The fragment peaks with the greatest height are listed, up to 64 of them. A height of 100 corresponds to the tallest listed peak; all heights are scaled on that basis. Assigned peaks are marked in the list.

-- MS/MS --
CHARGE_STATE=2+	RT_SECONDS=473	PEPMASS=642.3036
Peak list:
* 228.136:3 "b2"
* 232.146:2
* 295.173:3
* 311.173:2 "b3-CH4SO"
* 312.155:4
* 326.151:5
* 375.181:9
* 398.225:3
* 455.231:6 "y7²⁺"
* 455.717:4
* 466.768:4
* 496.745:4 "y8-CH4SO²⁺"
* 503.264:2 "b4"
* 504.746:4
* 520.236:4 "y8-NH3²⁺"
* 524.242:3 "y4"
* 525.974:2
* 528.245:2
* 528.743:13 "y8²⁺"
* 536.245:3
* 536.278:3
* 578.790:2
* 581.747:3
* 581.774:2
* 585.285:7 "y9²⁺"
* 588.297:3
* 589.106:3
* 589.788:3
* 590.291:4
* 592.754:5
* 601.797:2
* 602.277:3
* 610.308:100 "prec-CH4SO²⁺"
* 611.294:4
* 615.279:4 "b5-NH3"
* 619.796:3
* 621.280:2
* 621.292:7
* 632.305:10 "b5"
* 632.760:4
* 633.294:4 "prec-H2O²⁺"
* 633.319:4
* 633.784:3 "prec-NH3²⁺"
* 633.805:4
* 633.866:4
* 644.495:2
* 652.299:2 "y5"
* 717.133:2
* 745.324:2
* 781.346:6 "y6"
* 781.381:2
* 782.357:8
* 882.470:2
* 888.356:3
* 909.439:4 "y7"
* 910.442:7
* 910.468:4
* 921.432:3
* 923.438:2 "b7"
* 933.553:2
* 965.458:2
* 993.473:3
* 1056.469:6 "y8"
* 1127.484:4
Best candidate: (cam)-GLM(ox)KEQYEGR
Assignment confidence: leaning
Competing matches: none found

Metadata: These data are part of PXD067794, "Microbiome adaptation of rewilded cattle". The sample under study is from Bos taurus. Proteins were cut into peptides with trypsin. Which instrument? timsTOF Pro.